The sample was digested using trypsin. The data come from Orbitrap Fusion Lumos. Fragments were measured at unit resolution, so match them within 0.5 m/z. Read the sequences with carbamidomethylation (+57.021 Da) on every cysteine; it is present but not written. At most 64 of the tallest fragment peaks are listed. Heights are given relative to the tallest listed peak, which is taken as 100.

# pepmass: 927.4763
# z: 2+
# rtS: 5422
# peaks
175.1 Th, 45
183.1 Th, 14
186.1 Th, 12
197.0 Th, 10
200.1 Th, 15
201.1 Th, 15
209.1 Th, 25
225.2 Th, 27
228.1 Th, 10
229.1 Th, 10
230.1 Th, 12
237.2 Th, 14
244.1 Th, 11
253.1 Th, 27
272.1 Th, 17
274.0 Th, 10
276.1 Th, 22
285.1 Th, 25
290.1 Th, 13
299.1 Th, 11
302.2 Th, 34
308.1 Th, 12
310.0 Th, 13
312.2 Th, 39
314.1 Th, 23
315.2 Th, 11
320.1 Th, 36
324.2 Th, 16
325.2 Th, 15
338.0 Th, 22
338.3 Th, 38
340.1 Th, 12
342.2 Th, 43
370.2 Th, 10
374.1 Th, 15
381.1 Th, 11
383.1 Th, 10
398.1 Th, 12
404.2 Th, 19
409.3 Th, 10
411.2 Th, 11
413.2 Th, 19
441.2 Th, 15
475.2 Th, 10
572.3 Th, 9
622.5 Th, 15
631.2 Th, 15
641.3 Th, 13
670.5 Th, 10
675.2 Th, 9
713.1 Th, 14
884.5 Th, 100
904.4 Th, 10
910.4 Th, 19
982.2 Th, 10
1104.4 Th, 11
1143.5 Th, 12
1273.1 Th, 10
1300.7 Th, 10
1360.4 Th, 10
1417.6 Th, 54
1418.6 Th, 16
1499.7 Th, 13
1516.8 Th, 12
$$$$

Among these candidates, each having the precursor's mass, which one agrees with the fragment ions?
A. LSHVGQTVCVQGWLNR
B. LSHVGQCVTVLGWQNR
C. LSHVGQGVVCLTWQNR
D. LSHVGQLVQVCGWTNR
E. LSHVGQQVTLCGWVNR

Answer: E

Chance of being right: 99%
Peaks accounted for:
175.1	y1
183.1	b2-H2O
272.1	y2-NH3
310.0	a3
320.1	b3-H2O
338.3	b3
370.2	y3-H2O
409.3	a4
622.5	b6
631.2	y5
904.4	y7
1104.4	y9
1360.4	y11
1417.6	y12
1418.6	y12 13C
1499.7	y13-NH3
1516.8	y13